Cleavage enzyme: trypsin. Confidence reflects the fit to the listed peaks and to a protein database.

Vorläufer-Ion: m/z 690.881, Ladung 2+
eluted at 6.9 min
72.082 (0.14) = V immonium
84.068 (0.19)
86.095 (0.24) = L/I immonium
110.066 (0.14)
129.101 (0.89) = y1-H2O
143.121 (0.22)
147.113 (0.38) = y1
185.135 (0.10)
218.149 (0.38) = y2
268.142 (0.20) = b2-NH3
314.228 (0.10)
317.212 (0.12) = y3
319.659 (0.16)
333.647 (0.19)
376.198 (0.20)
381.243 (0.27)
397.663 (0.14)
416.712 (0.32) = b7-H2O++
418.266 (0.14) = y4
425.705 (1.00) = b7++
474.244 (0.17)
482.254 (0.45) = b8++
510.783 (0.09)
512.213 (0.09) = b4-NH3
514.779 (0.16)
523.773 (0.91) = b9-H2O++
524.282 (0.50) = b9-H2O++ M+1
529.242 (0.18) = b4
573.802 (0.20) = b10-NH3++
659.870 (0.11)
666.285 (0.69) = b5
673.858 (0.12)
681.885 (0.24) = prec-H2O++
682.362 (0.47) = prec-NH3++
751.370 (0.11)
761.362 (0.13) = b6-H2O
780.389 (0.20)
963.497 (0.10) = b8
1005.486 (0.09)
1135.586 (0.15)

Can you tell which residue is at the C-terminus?
K = lysine.

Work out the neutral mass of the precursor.
It is 1379.747 Da, since (m/z − 1.00728) × 2 gives that value.

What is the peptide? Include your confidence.
  QREDHIALTVAK, confident

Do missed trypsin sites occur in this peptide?
Yes, 1; the enzyme did not cut after R2.